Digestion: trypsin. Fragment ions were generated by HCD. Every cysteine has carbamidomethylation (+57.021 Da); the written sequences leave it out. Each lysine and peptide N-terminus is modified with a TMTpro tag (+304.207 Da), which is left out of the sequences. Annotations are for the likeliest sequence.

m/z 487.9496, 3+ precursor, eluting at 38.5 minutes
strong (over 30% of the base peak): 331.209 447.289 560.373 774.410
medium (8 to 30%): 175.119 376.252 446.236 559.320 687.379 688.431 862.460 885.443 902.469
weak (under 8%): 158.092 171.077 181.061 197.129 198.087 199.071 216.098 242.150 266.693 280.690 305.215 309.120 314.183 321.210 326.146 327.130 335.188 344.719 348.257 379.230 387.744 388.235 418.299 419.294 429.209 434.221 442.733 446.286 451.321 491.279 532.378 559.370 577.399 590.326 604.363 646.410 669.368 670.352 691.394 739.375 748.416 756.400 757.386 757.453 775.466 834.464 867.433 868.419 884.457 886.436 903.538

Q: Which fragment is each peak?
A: y1 +R = 175.119, y3 +GV = 331.209, y4 +D = 446.236, y5 +L = 559.320, y6 +Q = 687.379, y7 +S = 774.410, y8 +Q = 902.469, b1 +A = 376.252, b2 +A = 447.289, b3 +I = 560.373, b4 +Q = 688.431, b5 +S = 775.466, y1-NH3 = 158.092, y3-NH3 = 314.183, y4-NH3 = 429.209, y6-H2O = 669.368, y6-NH3 = 670.352, y6-H2O++ = 335.188, y7-H2O = 756.400, y7-NH3 = 757.386, y8-H2O = 884.457, y8-NH3 = 885.443, y8-H2O++ = 442.733, b5-H2O = 757.453, a1 = 348.257, a2 = 419.294, a3 = 532.378, int QS-H2O = 198.087, int QS = 216.098, int IQ = 242.150, whole tag = 305.215

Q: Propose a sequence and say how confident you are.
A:
  AAIQSQLDGVR | 99%